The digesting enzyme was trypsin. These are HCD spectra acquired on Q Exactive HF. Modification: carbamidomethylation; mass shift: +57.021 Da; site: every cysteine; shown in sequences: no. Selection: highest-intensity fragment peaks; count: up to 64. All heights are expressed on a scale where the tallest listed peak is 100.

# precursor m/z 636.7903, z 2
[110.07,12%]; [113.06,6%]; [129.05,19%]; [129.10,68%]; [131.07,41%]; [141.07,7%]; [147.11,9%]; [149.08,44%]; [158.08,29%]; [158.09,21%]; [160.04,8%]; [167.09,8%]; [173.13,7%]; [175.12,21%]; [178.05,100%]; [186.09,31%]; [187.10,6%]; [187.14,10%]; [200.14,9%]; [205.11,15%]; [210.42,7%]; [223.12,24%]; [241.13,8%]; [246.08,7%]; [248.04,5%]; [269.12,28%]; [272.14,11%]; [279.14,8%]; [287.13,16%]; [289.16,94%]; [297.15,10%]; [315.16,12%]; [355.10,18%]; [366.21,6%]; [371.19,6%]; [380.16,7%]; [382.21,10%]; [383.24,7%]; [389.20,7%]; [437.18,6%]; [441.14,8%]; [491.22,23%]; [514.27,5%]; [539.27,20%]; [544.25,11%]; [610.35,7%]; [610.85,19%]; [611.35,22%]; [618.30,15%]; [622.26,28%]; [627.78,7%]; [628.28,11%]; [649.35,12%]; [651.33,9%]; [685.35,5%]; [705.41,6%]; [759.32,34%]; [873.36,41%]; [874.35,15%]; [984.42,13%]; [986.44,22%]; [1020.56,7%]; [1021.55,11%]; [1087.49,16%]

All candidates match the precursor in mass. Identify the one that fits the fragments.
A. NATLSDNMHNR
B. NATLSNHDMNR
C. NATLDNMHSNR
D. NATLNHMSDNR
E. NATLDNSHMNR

Choice D, NATLNHMSDNR.

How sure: secure
Matched peaks: imm. H at 110.07, a2 at 158.09, y1 at 175.12, b2 at 186.09, b3-H2O at 269.12, y2-NH3 at 272.14, b3 at 287.13, y2 at 289.16, y6^2 at 380.16, b4-H2O at 382.21, y7^2 at 437.18, y4 at 491.22, b5 at 514.27, y9^2 at 544.25, y5 at 622.26, precursor-H2O^2 at 627.78, precursor-NH3^2 at 628.28, b6 at 651.33, y6 at 759.32, y7 at 873.36, b9 at 984.42, y8 at 986.44, y9 at 1087.49